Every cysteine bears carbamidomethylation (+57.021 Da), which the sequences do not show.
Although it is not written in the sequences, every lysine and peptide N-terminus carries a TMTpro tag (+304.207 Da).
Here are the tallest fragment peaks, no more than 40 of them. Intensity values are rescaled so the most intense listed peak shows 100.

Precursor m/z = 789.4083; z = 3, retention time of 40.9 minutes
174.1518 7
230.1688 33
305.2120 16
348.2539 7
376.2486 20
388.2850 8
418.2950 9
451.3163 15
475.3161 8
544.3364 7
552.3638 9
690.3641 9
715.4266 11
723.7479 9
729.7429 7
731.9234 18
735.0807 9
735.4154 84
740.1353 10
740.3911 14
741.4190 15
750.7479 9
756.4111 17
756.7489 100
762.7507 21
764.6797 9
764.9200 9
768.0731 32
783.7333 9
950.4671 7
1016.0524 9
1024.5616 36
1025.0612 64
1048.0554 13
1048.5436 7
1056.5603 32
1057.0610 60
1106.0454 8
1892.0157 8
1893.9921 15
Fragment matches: 305.21 = whole tag, 348.25 = a1, 376.25 = b1, 451.32 = y1, 475.32 = b2, 544.34 = b3-H3PO4, 552.36 = y2, 715.43 = y3, 731.92 = y7++, 756.75 = precursor-H3PO4+++, 768.07 = precursor-CH4SO+++, 783.73 = precursor-NH3+++
Matches:
1) AVS[+79.9663]M[+15.9949]DNSNKYTK [0.98]
Mods: phosphorylation on S3 and oxidation on M4; Formula: C80[13C]21H168N19[15N]6O34PS; Error: -5.9 ppm; Intensity explained: 32%; Bonds covered: 6 of 11; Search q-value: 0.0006

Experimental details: The study's record names Homo sapiens and Bos taurus. The sample: strain: Expi293; material: cell line tryptic peptides; treatment: pooled quench conditions; extract: phosphopeptide enriched (Zr IMAC); pooled channels: Tris, hydroxylamine, methylamine quench. Digestion enzyme: trypsin. MS/MS on Orbitrap Ascend, fragmentation by HCD.